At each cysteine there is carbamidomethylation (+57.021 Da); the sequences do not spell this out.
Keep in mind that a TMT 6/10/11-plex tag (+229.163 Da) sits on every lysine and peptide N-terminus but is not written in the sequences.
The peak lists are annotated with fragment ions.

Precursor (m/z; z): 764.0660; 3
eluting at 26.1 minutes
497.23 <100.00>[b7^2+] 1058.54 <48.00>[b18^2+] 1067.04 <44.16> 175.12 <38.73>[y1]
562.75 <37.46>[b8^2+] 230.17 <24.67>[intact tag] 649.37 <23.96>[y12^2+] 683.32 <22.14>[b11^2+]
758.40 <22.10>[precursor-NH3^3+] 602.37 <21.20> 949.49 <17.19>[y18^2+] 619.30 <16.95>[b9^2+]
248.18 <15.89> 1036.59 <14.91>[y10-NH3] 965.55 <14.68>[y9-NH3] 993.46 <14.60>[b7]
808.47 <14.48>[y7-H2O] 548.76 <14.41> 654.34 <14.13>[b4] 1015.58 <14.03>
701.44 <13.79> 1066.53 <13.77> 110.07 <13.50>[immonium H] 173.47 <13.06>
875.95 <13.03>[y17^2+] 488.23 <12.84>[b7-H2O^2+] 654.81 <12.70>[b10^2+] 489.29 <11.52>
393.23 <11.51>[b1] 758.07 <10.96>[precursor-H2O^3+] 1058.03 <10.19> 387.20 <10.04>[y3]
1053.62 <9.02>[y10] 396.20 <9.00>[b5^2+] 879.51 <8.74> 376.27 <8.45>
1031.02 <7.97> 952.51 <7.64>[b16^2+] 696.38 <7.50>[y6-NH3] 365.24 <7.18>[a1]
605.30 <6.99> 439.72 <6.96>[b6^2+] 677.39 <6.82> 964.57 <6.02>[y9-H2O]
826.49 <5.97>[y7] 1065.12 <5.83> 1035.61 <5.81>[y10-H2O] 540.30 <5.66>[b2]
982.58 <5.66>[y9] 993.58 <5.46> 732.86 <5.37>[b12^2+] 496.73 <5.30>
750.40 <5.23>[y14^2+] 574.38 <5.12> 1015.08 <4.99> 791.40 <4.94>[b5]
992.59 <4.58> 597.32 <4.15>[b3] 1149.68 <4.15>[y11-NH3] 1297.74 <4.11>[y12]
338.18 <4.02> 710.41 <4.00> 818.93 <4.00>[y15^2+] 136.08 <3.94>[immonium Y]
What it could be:
  YFGGHSDMLAGVLAVRPDR (prob. 99%)
Precursor error: -5.6 ppm; Cleavages seen: 14 of 18; Order taken from the database: L13-R16, P17-D18

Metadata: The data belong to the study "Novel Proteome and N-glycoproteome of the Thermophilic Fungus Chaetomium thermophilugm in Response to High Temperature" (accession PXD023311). Derived from Thermochaetoides thermophila. Sample details: strain: CGMCC 3.17990; material: mycelium; medium: CCM medium; time: 3 days growth; temperature: 30, 50 and 55 °C mixed in one TMT set; fraction: 6. Cleavage enzyme: trypsin. Peptides were fragmented with HCD and the spectra were recorded on Q Exactive Plus.